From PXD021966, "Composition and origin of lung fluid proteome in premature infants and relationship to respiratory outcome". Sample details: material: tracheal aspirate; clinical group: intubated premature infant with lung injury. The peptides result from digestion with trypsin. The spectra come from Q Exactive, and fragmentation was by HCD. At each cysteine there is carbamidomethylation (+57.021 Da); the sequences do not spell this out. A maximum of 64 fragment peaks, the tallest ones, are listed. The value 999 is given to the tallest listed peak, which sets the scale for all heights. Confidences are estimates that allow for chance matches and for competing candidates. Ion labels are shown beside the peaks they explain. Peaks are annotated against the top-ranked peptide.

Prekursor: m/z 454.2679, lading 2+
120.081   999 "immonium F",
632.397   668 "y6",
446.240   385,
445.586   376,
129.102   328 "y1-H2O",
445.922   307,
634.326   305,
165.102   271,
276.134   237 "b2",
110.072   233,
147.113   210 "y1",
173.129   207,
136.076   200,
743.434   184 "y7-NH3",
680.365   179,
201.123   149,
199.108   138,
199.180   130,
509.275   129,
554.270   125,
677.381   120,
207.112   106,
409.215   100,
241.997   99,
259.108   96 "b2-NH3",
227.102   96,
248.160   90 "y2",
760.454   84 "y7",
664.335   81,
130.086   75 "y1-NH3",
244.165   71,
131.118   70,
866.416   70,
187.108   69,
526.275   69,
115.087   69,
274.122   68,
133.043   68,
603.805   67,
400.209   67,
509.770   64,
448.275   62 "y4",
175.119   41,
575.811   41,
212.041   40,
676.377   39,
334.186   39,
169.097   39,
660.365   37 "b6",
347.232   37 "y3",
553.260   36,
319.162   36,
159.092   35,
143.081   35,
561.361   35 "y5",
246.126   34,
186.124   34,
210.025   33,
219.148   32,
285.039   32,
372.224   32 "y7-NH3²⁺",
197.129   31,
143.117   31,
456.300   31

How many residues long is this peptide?
A total of 8 residues.

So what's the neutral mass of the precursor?
906.521 Da, i.e. (m/z − 1.00728) × 2.

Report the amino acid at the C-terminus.
It is lysine (K).

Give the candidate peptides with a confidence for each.
FQAITVTK
Estimated probability: 99%

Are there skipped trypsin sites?
Zero missed sites.

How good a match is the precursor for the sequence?
The m/z should be 454.2660 in theory, so the error is +4.2 ppm.

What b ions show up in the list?
b2 and b6.